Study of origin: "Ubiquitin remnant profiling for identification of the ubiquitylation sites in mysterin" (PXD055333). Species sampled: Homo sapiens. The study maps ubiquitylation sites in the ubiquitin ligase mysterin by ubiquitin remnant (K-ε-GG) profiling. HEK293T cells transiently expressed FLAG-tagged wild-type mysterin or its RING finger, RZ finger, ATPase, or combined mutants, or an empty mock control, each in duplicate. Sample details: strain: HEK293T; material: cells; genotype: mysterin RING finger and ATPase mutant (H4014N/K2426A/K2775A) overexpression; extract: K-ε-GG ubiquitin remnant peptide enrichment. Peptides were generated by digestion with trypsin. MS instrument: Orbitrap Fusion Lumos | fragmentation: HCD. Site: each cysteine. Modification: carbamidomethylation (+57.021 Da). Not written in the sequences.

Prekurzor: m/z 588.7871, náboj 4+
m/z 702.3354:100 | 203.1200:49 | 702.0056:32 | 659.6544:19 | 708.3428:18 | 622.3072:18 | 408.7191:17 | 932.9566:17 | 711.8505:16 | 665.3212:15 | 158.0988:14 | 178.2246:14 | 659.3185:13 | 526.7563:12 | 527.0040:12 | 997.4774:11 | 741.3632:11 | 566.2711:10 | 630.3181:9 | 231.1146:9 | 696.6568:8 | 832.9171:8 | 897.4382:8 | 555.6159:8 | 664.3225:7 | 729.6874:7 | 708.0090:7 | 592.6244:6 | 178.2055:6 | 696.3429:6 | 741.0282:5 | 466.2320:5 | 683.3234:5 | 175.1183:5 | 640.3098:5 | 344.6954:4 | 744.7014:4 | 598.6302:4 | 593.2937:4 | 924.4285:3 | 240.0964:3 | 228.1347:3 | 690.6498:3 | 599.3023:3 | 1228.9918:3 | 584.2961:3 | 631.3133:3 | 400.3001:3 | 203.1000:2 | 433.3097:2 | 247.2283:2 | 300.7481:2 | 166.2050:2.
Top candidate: MVQEAEK[GG]YKAEDEVQRER [confident]
Modified residues: a diglycine remnant of ubiquitin on K7
Calculated monoisotopic mass: 2351.1176 Da
Error: +0.7 ppm
Explained intensity: 59%
Cleavages seen: 12 of 17
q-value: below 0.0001
Source protein: Heat shock 70 kDa protein 1A (HSPA1A, P0DMV8)
Species: Homo sapiens
Residues whose order the peaks leave open: A10-E11, E13-E17
What each peak is:
175.1183,y(1)
408.7191,y(6) 2+
466.2320,y(7) 2+
566.2711,y(9) 2+
630.3181,y(10) 2+
711.8505,y(11) 2+
832.9171,y(12) 2+
555.6159,y(12) 3+
897.4382,y(13) 2+
598.6302,y(13) 3+
932.9566,y(14) 2+
622.3072,y(14) 3+
997.4774,y(15) 2+
665.3212,y(15) 3+
708.0090,y(16) 3+
741.0282,y(17) 3+
231.1146,b(2)
702.3354,b(11)-H2O 2+
203.1200,a(2)
228.1347,VQ internal
741.3632,y(17) 3+ iso1